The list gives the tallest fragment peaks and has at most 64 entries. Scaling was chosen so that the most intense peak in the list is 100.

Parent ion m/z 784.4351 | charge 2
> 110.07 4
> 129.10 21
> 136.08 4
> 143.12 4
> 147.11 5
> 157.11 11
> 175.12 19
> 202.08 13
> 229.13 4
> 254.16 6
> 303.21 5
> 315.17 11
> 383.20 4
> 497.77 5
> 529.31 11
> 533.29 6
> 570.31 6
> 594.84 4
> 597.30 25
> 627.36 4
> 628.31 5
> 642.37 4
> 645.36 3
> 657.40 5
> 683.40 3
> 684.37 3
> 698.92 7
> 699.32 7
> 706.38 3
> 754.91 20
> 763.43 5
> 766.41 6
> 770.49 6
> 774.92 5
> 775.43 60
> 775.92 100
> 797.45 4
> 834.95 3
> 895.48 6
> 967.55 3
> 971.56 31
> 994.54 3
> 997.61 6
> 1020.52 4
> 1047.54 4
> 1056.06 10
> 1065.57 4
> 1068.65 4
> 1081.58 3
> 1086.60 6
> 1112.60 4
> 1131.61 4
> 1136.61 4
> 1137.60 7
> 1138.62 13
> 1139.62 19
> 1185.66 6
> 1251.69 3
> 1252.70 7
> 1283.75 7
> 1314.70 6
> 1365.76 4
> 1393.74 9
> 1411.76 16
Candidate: RPEVDANLVAASVAR - 0.99
Modifications: none | Calculated mass: 1566.8478 Da | Error: +5.0 ppm | Bond coverage: 10 of 14 | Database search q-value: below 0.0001 | From protein: Small ribosomal subunit protein uS3 (rpsC, F0REZ8) | Protein positions: 107-121 | Neutral mass: 1566.856 Da
Assigned peaks:
> 110.07 4 none
> 129.10 21 none
> 136.08 4 none
> 143.12 4 none
> 147.11 5 none
> 157.11 11 y1-H2O
> 175.12 19 y1
> 202.08 13 none
> 229.13 4 y2-NH3
> 254.16 6 b2
> 303.21 5 none
> 315.17 11 none
> 383.20 4 b3
> 497.77 5 b9^2
> 529.31 11 none
> 533.29 6 b10^2
> 570.31 6 none
> 594.84 4 none
> 597.30 25 b5
> 627.36 4 none
> 628.31 5 none
> 642.37 4 none
> 645.36 3 none
> 657.40 5 none
> 683.40 3 none
> 684.37 3 none
> 698.92 7 none
> 699.32 7 none
> 706.38 3 y14^2
> 754.91 20 none
> 763.43 5 none
> 766.41 6 none
> 770.49 6 none
> 774.92 5 none
> 775.43 60 precursor-H2O^2
> 775.92 100 precursor-NH3^2
> 797.45 4 none
> 834.95 3 none
> 895.48 6 b8
> 967.55 3 none
> 971.56 31 y10
> 994.54 3 b9
> 997.61 6 none
> 1020.52 4 none
> 1047.54 4 none
> 1056.06 10 none
> 1065.57 4 b10
> 1068.65 4 none
> 1081.58 3 none
> 1086.60 6 y11
> 1112.60 4 none
> 1131.61 4 none
> 1136.61 4 b11
> 1137.60 7 none
> 1138.62 13 none
> 1139.62 19 none
> 1185.66 6 y12
> 1251.69 3 none
> 1252.70 7 none
> 1283.75 7 none
> 1314.70 6 y13
> 1365.76 4 a14
> 1393.74 9 b14
> 1411.76 16 y14

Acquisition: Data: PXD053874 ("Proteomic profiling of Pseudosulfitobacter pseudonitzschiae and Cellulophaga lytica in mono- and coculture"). The study's record names Cellulophaga lytica and Pseudosulfitobacter pseudonitzschiae. The peptides come from proteins digested with trypsin. Measured on Orbitrap Exploris 480 (HCD).